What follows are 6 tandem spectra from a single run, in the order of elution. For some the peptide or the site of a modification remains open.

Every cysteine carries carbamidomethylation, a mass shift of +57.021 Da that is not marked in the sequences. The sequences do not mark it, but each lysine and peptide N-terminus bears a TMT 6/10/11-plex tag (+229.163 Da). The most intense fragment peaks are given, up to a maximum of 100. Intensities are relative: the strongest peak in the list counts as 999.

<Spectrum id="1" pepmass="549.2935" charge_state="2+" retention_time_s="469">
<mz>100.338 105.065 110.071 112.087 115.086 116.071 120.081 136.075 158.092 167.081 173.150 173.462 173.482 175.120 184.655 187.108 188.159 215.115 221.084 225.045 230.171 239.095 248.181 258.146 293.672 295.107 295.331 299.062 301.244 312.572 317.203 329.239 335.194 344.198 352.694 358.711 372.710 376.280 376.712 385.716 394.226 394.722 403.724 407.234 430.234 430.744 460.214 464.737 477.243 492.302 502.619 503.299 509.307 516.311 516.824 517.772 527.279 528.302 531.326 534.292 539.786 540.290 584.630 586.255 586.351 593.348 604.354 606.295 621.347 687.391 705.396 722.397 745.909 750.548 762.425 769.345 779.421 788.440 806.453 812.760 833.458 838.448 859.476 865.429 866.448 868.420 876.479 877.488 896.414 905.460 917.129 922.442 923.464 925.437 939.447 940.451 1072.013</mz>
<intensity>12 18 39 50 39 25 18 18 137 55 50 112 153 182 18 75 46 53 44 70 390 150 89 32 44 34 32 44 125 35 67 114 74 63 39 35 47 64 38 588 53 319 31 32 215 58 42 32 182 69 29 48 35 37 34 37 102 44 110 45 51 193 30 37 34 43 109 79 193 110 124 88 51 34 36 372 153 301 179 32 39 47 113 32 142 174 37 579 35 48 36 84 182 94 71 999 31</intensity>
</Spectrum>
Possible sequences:
1. VYETGSGR (high, 95%)
Identified fragments: intact tag at 230.171, y7 at 769.345, precursor-H2O^2 at 540.290, b3 at 621.347, y5 at 477.243, b7 at 923.464, y1 at 175.120, b5 at 779.421, b6 at 866.448, y1-NH3 at 158.092, a1 at 301.244, b1 at 329.239, b4 at 722.397, y6 at 606.295, b2 at 492.302, y2-NH3 at 215.115, imm R-NH3 at 112.087, b7-H2O at 905.460, a6 at 838.448, a3 at 593.348, y5-NH3 at 460.214, imm Y at 136.075

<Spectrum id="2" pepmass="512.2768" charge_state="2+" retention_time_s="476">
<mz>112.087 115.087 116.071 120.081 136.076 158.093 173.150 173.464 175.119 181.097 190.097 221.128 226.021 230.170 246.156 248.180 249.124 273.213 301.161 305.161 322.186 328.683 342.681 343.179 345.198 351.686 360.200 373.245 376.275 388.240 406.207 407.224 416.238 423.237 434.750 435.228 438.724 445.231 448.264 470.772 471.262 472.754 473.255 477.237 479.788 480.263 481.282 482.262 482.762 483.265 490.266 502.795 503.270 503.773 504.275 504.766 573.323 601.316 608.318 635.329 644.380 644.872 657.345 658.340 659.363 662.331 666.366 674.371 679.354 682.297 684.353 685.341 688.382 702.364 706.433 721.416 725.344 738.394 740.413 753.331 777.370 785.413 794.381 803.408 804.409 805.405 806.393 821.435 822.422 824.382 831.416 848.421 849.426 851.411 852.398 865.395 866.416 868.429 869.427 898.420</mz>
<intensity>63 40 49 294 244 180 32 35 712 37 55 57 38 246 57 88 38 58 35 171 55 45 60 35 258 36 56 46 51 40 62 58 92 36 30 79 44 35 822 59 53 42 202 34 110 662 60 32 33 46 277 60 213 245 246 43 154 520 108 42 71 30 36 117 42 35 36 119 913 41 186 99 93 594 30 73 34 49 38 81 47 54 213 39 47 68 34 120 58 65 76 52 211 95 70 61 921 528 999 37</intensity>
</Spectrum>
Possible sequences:
1. DAGQTFR (high, 90%)
Identified fragments: y6 at 679.354, y1 at 175.119, b5 at 702.364, b4 at 601.316, imm F at 120.081, b1 at 345.198, precursor-H2O^2 M+2 at 504.275, intact tag at 230.170, precursor-H2O^2 M+1 at 503.773, precursor-H2O^2 at 503.270, b6 at 849.426, b3 at 473.255, b5-H2O at 684.353, y1-NH3 at 158.093, y2-NH3 at 305.161, a4 at 573.323, a6 at 821.435, a5 at 674.371, y5 at 608.318, b5-NH3 at 685.341, b2 at 416.238, b6-H2O at 831.416, imm R-NH3 at 112.087, y3-NH3 at 406.207, y2 at 322.186, a2 at 388.240, y3 at 423.237, y6-NH3 at 662.331

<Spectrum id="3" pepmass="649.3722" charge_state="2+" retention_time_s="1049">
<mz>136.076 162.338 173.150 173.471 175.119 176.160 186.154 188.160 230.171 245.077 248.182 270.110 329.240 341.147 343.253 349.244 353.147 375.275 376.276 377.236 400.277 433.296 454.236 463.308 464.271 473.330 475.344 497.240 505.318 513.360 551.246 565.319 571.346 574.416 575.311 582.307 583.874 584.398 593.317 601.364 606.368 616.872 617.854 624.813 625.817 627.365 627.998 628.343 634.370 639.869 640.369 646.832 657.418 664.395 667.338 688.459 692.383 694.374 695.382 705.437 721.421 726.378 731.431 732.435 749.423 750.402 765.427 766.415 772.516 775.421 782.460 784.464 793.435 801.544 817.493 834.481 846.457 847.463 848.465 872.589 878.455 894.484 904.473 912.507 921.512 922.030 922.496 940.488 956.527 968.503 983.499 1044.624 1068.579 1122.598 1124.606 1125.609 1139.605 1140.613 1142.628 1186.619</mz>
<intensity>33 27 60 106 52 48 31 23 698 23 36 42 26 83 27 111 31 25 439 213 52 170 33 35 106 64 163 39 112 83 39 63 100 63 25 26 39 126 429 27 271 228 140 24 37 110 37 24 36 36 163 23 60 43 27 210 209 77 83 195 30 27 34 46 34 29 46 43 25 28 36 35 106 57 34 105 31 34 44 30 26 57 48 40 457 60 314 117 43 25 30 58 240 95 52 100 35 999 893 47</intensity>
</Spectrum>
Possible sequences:
1. FSEVTEK (high, 90%)
Identified fragments: intact tag at 230.171, y6 at 921.512, y1 at 376.276, b3 at 593.317, y3 at 606.368, b1 at 377.236, b4 at 692.383, y4 at 705.437, precursor-H2O^2 at 640.369, y2 at 505.318, a1 at 349.244, b5 at 793.435, b2 at 464.271, y5 at 834.481, a3 at 565.319, b6-H2O at 904.473, b5-H2O at 775.421, b3-H2O at 575.311

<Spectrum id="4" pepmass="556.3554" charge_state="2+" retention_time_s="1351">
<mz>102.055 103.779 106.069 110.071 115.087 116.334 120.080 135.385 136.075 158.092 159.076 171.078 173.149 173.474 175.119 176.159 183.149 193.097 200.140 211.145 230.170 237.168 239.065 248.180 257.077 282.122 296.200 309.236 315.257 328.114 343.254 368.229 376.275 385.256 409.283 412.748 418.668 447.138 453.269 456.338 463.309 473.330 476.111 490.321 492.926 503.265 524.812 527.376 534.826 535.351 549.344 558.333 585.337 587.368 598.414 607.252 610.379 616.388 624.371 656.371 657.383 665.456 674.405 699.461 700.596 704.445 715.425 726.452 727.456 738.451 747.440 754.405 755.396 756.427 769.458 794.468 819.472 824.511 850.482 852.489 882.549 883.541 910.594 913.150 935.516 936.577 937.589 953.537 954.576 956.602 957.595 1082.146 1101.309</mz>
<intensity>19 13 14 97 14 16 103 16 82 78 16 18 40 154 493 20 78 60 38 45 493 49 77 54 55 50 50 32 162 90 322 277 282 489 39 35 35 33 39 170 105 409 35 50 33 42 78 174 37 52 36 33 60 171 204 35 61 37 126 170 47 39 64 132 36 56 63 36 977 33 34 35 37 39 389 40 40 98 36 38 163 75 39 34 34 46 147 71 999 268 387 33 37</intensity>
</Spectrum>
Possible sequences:
1. LLAAEPLR (high, 95%)
Identified fragments: b5 at 727.456, intact tag at 230.170, y1 at 175.119, y3 at 385.256, y7 at 769.458, b1 at 343.254, y3-NH3 at 368.229, b4 at 598.414, b3 at 527.376, y6 at 656.371, b2 at 456.338, a1 at 315.257, b7 at 937.589, a5 at 699.461, b6 at 824.511, y1-NH3 at 158.092, y5 at 585.337, imm E at 102.055

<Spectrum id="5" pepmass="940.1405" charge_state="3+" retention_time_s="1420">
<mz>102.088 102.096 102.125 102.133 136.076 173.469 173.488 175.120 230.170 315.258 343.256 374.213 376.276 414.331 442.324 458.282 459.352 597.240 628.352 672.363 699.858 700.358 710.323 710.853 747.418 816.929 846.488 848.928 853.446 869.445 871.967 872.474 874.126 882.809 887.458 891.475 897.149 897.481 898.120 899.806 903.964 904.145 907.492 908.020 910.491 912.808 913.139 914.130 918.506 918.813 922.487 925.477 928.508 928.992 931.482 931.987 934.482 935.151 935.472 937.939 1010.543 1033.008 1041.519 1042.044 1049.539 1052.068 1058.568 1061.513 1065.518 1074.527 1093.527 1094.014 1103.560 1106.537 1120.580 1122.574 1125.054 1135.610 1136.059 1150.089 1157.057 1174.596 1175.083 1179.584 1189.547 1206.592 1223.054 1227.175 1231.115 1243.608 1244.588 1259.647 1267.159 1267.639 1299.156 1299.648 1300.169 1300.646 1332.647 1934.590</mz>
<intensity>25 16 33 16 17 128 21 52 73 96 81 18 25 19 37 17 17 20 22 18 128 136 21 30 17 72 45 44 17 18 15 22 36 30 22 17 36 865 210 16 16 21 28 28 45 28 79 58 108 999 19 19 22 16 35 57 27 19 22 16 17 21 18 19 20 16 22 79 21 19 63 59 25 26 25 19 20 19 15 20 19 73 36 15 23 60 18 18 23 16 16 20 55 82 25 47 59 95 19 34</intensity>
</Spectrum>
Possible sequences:
1. IVTM[Oxidation]GYPDRENLATIYTNM[Oxidation]AQR (high, 85%)
2. anything else (very low, 15%)
Identified fragments: precursor-CH4SO^3 at 918.813, a1 at 315.258, b1 at 343.256, intact tag at 230.170, y14-CH4SO^2 at 816.929, y1 at 175.120, b6 at 910.491, y14^2 at 848.928, b2 at 442.324, y10-CH4SO at 1120.580, y9-CH4SO at 1049.539, b8 at 1122.574, b16^2 at 1042.044, a2 at 414.331, y3 at 374.213, imm Y at 136.076, b13^2 at 853.446, b14^2 at 903.964

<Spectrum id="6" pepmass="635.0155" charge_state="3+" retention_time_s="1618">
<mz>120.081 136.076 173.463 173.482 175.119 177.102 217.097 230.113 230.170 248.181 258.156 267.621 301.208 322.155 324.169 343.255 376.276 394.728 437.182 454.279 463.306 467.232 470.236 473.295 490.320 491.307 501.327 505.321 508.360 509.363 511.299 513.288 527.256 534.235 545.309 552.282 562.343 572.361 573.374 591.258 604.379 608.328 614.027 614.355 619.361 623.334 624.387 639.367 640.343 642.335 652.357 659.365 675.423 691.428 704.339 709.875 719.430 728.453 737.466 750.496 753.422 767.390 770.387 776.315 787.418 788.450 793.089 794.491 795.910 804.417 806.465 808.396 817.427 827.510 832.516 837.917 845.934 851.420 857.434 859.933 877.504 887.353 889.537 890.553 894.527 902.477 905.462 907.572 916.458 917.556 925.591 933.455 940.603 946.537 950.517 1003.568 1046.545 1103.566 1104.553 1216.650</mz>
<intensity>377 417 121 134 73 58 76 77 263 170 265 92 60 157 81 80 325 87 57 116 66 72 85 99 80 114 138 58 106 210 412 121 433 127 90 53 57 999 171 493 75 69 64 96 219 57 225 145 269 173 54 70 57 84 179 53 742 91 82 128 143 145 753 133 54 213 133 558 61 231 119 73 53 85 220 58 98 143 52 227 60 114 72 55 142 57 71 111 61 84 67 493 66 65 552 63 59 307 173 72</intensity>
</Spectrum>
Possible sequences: unknown

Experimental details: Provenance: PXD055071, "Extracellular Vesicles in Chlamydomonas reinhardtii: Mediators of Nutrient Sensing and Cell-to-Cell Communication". Sampled organism(s): Chlamydomonas reinhardtii. Sample conditions: material: extracellular vesicles from culture medium. The digestion used trypsin. The spectra come from Orbitrap Fusion, and fragmentation was by HCD.